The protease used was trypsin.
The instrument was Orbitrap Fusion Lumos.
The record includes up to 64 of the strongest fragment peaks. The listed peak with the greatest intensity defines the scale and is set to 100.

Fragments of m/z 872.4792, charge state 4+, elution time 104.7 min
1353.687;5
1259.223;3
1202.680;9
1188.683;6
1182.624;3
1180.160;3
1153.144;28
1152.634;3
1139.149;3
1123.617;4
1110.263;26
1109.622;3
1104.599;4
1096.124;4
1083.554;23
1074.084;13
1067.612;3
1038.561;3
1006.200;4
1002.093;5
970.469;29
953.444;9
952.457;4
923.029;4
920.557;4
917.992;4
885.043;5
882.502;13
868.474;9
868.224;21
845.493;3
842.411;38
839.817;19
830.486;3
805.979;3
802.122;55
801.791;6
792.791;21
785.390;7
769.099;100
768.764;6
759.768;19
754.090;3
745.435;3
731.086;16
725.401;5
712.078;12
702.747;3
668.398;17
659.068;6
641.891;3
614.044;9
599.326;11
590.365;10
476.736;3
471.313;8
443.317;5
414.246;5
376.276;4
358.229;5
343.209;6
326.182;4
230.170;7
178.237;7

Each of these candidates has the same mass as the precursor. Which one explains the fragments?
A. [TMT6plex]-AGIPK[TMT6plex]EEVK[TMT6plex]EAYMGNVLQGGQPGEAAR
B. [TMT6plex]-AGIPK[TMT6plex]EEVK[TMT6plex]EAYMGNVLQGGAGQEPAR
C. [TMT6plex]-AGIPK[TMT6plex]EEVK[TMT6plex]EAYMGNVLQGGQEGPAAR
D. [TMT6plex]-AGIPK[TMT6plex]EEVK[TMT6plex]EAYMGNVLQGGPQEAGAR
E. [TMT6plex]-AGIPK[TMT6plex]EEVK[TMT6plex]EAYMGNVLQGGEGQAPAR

Selected: E, [TMT6plex]-AGIPK[TMT6plex]EEVK[TMT6plex]EAYMGNVLQGGEGQAPAR. b and y ion matches: 27 for A, 28 for B, 28 for C, 28 for D and 30 for E.

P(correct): 0.99
Identified fragments: 230.17 is cleaved tag, 326.18 is y(3)-NH3, 343.21 is y(3), 358.23 is b(2), 414.25 is y(4), 443.32 is a(3), 471.31 is b(3), 476.74 is y(10)-H2O(2+), 590.37 is b(10)(3+), 599.33 is y(6), 614.04 is b(11)(3+), 641.89 is b(8)(2+), 668.40 is b(12)(3+), 712.08 is b(13)(3+), 731.09 is b(14)(3+), 769.10 is b(15)(3+), 785.39 is y(8), 802.12 is b(16)(3+), 839.82 is b(17)(3+), 842.41 is y(9), 868.22 is prec-NH3(4+), 868.47 is prec-NH3(4+) isotope, 882.50 is b(18)(3+), 885.04 is b(10)(2+), 920.56 is b(11)(2+), 952.46 is y(10)-H2O, 953.44 is y(10)-NH3, 970.47 is y(10), 1002.09 is b(12)(2+), 1006.20 is y(24)(3+), 1067.61 is b(13)(2+), 1083.55 is y(11), 1096.12 is b(14)(2+), 1153.14 is b(15)(2+), 1182.62 is y(12), 1202.68 is b(16)(2+), 1259.22 is b(17)(2+), 1353.69 is y(14)